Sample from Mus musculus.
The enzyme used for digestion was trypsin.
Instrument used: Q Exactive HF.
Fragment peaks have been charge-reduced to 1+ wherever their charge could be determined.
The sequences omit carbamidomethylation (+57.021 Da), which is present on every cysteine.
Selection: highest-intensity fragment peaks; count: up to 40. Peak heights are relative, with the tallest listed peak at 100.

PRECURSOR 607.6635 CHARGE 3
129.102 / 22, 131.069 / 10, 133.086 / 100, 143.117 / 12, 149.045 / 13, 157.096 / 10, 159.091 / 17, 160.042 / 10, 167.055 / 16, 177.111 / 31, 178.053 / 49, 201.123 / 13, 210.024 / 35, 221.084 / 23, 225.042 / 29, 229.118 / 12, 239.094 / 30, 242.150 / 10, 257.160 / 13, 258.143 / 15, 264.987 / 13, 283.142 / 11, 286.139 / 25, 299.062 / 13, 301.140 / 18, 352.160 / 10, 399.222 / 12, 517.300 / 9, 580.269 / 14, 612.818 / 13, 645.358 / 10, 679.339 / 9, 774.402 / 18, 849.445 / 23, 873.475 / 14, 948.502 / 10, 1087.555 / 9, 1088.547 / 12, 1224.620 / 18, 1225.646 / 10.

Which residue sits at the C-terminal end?
It is lysine (K).

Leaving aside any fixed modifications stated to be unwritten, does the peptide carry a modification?
Nope.

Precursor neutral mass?
Neutral mass = 3 × (m/z − 1.00728) = 1819.969 Da.

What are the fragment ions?
517.300,y4
645.358,y5 +Q
774.402,y6 +E
873.475,y7 +V
1087.555,y9 +DV
1224.620,y10 +H
612.818,y10^2+
157.096,b2 +VG
849.445,b8
948.502,b9 +V
257.160,y2-H2O
258.143,y2-NH3
129.102,a2
286.139,int. GID
352.160,int. VHD
399.222,int. GIDL

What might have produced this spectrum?
VGIDLVHDVVEQELQK [confident, 99%]

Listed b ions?
b2, b8 and b9.

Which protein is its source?
Tektin-1 (Tekt1, Q9DAJ2), residues 123 to 138.